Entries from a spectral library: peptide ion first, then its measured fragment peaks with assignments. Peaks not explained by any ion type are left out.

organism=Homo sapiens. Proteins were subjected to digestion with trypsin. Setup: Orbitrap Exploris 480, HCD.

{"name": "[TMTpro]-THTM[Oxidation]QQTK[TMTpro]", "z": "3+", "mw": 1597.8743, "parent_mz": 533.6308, "peaks": [[110.071,100,"imm(H)"],[272.164,25,"b2++"],[305.213,29,"whole tag"],[313.682,35,"b3-H2O++"],[322.687,29,"b3++"],[387.200,14,"b4-H2O++"],[406.261,31,"b1"],[451.319,56,"y1"],[515.325,12,"a2"],[543.321,27,"b2"],[552.367,53,"y2"],[663.401,17,"y3-NH3"],[680.425,21,"y3"],[791.460,17,"y4-NH3"],[808.486,18,"y4"]]}
Conf.: very strong, 99%

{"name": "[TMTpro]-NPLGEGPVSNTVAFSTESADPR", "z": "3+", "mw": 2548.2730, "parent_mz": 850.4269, "peaks": [[120.081,12,"imm(F)"],[155.081,4,"internal-GP"],[175.119,20,"y1"],[216.097,3,"internal-NT"],[255.145,9,"y2-NH3"],[272.171,100,"y2"],[285.118,6,"internal-SNT-H2O"],[303.129,6,"internal-SNT"],[305.214,11,"whole tag"],[419.257,23,"b1"],[601.399,4,"a3"],[629.393,16,"b3"],[686.414,9,"b4"],[815.456,21,"b5"],[862.389,6,"y8"],[872.478,30,"b6"],[1009.458,7,"y9"],[1068.600,14,"b8"],[1080.492,16,"y10"],[1179.565,5,"y11"]]}
Conf.: very strong, 99%

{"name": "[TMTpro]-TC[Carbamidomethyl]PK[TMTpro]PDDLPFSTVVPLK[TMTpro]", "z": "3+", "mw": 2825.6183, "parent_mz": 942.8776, "peaks": [[120.081,7,"imm(F)"],[305.214,12,"whole tag"],[406.261,8,"b1"],[451.319,33,"y1"],[548.326,9,"b4++"],[564.403,8,"y2"],[566.291,8,"b2"],[654.366,13,"b6++"],[661.455,100,"y3"],[711.879,40,"b7++"],[760.524,25,"y4"],[768.421,27,"b8++"],[816.947,5,"b9++"],[859.592,4,"y5"],[890.482,6,"b10++"],[924.994,6,"b11-H2O++"],[933.997,7,"b11++"],[975.516,17,"b12-H2O++"],[984.521,7,"b12++"],[1025.050,8,"b13-H2O++"],[1034.054,5,"b13++"],[1083.590,4,"b14++"],[1095.646,8,"b4"],[1291.795,6,"y9"],[1422.752,8,"b7"],[1535.836,5,"b8"]]}
Conf.: very strong, 99%

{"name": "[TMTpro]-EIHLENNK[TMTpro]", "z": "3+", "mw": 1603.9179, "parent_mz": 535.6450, "peaks": [[110.071,100,"imm(H)"],[215.138,3,"internal-LE-CO"],[223.155,4,"internal-IH-CO"],[243.133,2,"internal-LE"],[251.149,6,"internal-IH"],[305.214,11,"whole tag"],[342.703,30,"b3++"],[399.245,3,"b4++"],[406.261,4,"a1"],[434.256,36,"b1"],[451.319,11,"y1"],[463.766,4,"b5++"],[519.345,9,"a2"],[520.788,2,"b6++"],[529.798,2,"y6++"],[547.340,63,"b2"],[565.361,8,"y2"],[656.403,7,"a3"],[662.378,3,"y3-NH3"],[679.404,12,"y3"],[684.398,18,"b3"],[790.435,4,"y4-H2O"],[791.420,4,"y4-NH3"],[797.482,2,"b4"],[808.446,12,"y4"],[921.529,6,"y5"],[926.523,2,"b5"]]}
Conf.: very strong, 99%